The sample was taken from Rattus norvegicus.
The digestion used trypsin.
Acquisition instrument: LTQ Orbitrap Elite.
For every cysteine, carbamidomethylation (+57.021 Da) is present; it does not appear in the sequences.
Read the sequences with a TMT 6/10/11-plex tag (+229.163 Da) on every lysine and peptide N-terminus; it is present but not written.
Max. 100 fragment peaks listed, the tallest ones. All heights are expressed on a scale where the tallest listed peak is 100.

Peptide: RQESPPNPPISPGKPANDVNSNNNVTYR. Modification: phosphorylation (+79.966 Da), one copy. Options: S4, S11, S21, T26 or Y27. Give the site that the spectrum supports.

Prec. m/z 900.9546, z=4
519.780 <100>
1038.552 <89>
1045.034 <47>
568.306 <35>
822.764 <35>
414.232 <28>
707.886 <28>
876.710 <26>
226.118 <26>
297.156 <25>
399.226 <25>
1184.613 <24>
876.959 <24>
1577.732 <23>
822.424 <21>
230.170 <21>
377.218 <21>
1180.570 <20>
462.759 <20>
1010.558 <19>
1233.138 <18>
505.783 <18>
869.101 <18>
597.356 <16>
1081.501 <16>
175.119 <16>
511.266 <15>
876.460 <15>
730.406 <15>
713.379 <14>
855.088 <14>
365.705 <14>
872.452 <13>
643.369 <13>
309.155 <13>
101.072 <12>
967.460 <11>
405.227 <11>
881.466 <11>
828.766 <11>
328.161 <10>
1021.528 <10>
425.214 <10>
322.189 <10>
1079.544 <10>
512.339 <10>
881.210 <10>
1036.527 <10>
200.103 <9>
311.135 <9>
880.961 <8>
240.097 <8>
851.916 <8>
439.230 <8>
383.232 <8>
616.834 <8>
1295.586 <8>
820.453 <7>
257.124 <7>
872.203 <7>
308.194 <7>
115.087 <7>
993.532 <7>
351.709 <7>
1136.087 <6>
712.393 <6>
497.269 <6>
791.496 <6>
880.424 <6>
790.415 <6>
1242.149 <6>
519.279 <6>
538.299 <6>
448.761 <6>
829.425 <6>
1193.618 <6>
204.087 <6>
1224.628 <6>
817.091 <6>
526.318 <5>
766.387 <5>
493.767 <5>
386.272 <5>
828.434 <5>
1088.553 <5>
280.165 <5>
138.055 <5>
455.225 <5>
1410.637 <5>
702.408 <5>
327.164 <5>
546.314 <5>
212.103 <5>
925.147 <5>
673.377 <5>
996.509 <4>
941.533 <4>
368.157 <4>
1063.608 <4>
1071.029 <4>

S11 is the site: RQESPPNPPIS(ph)PGKPANDVNSNNNVTYR. Supporting ion data: b_7 2+ at 519.780, b_8 2+ at 568.306 and b_7 at 1038.552. Fit: S11, not S4. There is a fit between y_17 2+ at 1045.034, y_10 at 1180.570 and y_14 at 1577.732 and S11, and none between y_17 2+ at 1045.034, y_10 at 1180.570 and y_14 at 1577.732 and S21. On the basis of y_17 2+ at 1045.034, y_10 at 1180.570 and y_14 at 1577.732, the site that fits is S11, not T26.

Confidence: secure
Fragment ions:
- immonium Q, 101.07
- y_1, 175.12
- int PN, 212.10
- intact tag, 230.17
- int PPI, 308.19
- int PPN, 309.16
- b_3 2+, 322.19
- int NNV, 328.16
- b_4 2+, 365.71
- b_1, 386.27
- b_5-H2O 2+, 405.23
- b_5 2+, 414.23
- y_3, 439.23
- b_6 2+, 462.76
- b_7-NH3 2+, 511.27
- int PGK, 512.34
- b_7 2+, 519.78
- y_4, 538.30
- b_8 2+, 568.31
- b_9 2+, 616.83
- b_3, 643.37
- b_10 2+, 673.38
- a_4, 702.41
- b_11-H3PO4 2+, 707.89
- b_4-H2O, 712.39
- b_4-NH3, 713.38
- b_4, 730.41
- y_6, 766.39
- y_21 3+, 855.09
- precursor-H3PO4 4+, 876.46
- precursor-H3PO4 4+ iso1, 876.71
- precursor-H3PO4 4+ iso2, 876.96
- y_7, 880.42
- y_8, 967.46
- y_16 2+, 996.51
- a_7, 1010.56
- b_7-NH3, 1021.53
- y_17-NH3 2+, 1036.53
- b_7, 1038.55
- y_17 2+, 1045.03
- y_18-H3PO4 2+, 1079.54
- y_9, 1081.50
- b_26 3+, 1088.55
- y_19-H3PO4 2+, 1136.09
- y_10, 1180.57
- y_20-H3PO4 2+, 1184.61
- y_21-H3PO4 2+, 1233.14
- y_11, 1295.59
- y_14, 1577.73